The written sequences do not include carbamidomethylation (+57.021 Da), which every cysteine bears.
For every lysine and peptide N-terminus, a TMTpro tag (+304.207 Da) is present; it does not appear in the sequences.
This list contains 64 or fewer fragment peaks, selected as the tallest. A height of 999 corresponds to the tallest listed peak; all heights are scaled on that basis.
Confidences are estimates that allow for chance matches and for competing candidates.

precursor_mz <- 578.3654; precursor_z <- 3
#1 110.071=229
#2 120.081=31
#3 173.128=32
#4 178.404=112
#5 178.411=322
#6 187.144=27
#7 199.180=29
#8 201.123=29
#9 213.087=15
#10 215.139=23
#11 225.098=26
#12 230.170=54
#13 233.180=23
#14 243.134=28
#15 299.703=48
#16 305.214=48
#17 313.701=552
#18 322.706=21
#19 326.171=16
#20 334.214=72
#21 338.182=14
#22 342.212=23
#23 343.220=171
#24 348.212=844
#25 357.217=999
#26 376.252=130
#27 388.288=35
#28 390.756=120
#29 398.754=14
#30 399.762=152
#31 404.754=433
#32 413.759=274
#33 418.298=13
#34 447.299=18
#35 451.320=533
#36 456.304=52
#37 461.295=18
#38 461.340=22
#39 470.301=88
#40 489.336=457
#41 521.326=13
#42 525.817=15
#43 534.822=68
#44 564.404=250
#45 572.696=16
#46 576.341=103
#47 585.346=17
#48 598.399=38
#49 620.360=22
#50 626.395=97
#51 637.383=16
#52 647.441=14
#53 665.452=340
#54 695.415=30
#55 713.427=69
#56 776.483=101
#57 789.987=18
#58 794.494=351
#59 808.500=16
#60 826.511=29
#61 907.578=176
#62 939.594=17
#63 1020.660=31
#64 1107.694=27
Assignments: 451.320 [y1+] | 564.404 [y2+] | 665.452 [y3+] | 794.494 [y4+] | 907.578 [y5+] | 1020.660 [y6+] | 1107.694 [y7+] | 376.252 [b1+] | 489.336 [b2+] | 626.395 [b3+] | 313.701 [b3++] | 713.427 [b4+] | 357.217 [b4++] | 826.511 [b5+] | 413.759 [b5++] | 939.594 [b6+] | 470.301 [b6++] | 534.822 [b7++] | 585.346 [b8++] | 647.441 [y3-H2O+] | 776.483 [y4-H2O+] | 695.415 [b4-H2O+] | 348.212 [b4-H2O++] | 808.500 [b5-H2O+] | 404.754 [b5-H2O++] | 461.295 [b6-H2O++] | 525.817 [b7-H2O++] | 576.341 [b8-H2O++] | 461.340 [a2+] | 598.399 [a3+] | 572.696 [prec-NH3+++] | 173.128 [internal SL-CO] | 187.144 [internal TL-CO] | 201.123 [internal SL] | 215.139 [internal TL] | 225.098 [internal HS] | 243.134 [internal IE] | 338.182 [internal IHS] | 110.071 [imm(H)] | 305.214 [cleaved tag]
Best candidate: AIHSLIETLK
Assignment confidence: 99%
Mods: only the fixed ones; Elemental formula: C67[13C]14H139N15[15N]4O21; Monoisotopic mass: 1732.0744 Da; Mass error: -0.0 ppm; Share of listed intensity explained: 82%; Bonds covered: 9 of 9; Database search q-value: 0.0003; Organism: Homo sapiens; Precursor neutral mass: 1732.074 Da

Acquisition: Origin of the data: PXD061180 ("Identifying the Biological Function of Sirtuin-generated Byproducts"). The sample material stems from Homo sapiens. Conditions of this sample: strain: HCT116; material: cell lysate; extract: soluble fraction after 48-58 °C heat gradient; multiplexed treatments: water control, O-acetyl-ADP-ribose, ADP-ribose, nicotinamide, NAD, AMP (1 mM each). The protease here was trypsin. Recorded with HCD fragmentation (instrument: Orbitrap Fusion Lumos).